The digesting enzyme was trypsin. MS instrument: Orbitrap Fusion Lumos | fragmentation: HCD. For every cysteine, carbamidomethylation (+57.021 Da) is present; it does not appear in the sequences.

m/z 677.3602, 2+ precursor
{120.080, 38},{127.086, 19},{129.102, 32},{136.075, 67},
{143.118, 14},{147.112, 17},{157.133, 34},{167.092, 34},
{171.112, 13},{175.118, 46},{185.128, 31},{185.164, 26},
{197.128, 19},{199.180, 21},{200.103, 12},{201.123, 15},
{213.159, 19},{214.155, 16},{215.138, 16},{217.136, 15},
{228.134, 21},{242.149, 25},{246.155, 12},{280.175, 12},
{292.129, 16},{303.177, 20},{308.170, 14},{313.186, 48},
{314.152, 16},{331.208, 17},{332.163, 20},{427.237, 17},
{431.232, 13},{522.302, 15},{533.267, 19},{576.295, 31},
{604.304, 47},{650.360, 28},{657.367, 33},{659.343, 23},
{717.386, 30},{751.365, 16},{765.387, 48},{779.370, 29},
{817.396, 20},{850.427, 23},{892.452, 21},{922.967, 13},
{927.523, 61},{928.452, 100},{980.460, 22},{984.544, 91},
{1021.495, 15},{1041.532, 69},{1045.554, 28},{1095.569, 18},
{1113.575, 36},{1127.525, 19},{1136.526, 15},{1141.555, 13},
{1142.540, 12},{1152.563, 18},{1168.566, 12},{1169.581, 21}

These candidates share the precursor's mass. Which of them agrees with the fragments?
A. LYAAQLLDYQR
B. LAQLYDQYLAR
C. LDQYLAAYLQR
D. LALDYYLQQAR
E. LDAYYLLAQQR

B: LAQLYDQYLAR.

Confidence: 99%
Assignments:
  136.075 imm(Y)
  157.133 a2+
  175.118 y1+
  185.128 b2+
  246.155 y2+
  313.186 b3+
  522.302 y4+
  576.295 y9-H2O++
  650.360 y5+
  765.387 y6+
  928.452 y7+
  1041.532 y8+
  1152.563 y9-NH3+
  1169.581 y9+